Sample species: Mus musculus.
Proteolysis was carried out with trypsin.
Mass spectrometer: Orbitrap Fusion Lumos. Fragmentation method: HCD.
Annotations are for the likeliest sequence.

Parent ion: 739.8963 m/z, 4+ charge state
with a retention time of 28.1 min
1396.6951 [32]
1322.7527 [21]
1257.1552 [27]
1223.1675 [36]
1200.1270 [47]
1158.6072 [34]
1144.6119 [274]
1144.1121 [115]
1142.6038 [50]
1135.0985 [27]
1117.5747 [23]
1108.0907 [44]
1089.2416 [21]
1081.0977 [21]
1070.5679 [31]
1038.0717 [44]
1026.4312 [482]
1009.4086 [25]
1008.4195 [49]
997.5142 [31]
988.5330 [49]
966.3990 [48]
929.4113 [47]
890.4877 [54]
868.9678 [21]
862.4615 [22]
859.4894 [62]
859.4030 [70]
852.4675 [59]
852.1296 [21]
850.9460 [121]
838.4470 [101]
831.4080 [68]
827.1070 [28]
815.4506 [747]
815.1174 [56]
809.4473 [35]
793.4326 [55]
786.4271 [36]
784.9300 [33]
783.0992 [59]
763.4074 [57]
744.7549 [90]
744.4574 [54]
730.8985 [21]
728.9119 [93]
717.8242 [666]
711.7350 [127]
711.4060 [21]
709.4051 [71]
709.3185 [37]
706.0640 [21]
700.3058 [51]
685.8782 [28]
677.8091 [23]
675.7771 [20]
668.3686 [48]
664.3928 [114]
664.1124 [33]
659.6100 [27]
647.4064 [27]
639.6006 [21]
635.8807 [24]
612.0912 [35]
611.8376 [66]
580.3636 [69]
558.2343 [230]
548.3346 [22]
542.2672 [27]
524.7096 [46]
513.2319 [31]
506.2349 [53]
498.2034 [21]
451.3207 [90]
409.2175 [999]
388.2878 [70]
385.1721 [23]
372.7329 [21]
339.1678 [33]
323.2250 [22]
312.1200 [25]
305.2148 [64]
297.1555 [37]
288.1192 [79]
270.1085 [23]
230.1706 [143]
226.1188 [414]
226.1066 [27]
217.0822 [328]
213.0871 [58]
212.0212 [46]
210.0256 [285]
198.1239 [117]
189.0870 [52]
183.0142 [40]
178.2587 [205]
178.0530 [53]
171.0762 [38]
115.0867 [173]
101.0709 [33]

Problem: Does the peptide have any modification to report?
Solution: Yes, it has a TMTpro tag on K9, a TMTpro tag on K14 and a TMTpro tag on K18.

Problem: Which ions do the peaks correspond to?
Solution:
- 451.3207: y1 +K(+304.21)
- 580.3636: y2 +E
- 709.4051: y3 +E
- 838.4470: y4 +E
- 635.8807: y5 2+ +K(+304.21)
- 664.3928: y6 2+ +G
- 728.9119: y7 2+ +E
- 793.4326: y8 2+ +E
- 850.9460: y9 2+ +D
- 711.7350: y10 3+ +K(+304.21)
- 744.7549: y11 3+ +V
- 783.0992: y12 3+ +D
- 815.4506: y13 3+ +P
- 890.4877: y15 3+ +PQ
- 685.8782: y16 4+ +A
- 217.0822: b2 +TD
- 288.1192: b3 +A
- 385.1721: b4 +P
- 513.2319: b5 +Q
- 270.1085: b3-H2O
- 189.0870: a2
- 297.1555: internal APQ
- 647.4064: internal DVK(+304.21)
- 744.4574: internal PDVK(+304.21)
- 859.4894: internal PDVK(+304.21)D
- 988.5330: internal PDVK(+304.21)DE
- 101.0709: imm(Q)
- 305.2148: tag ion

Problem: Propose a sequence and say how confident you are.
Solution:
  TDAPQPDVK(+304.21)DEEGK(+304.21)EEEK(+304.21) (0.99)